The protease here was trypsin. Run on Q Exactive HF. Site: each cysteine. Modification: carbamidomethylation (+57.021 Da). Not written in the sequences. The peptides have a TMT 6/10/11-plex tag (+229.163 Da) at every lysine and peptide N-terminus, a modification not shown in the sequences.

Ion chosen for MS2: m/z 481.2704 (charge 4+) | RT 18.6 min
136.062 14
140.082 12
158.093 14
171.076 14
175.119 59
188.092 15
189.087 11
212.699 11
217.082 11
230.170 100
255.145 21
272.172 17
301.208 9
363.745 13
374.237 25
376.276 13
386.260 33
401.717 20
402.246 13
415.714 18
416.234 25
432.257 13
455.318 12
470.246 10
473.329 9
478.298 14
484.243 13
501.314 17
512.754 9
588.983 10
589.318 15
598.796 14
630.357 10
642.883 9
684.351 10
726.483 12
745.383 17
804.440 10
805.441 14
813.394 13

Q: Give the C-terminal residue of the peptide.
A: R = arginine.

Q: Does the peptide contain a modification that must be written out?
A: Nope.

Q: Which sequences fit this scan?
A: {"ADREEHTQPKPR": 0.99}

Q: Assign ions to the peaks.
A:
158.09  y1-NH3
175.12  y1
230.17  tag ion
255.15  y2-NH3
272.17  y2
301.21  b1
363.75  y4 2+
415.71  b5 2+
416.23  b2
478.30  y6 2+
484.24  b6 2+
598.80  b8 2+
684.35  b4-NH3
726.48  y4
813.39  b5-NH3

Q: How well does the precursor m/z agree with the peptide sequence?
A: Calculation gives m/z 481.2707, hence an error of -0.5 ppm.

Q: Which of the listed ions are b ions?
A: b1, b2, b5, b6 and b8.

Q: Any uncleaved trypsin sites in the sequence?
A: 1 found, after R3.

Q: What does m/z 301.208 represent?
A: The ion b1 gives the peak at m/z 301.208; it corresponds to the first residue (A), charge 1+.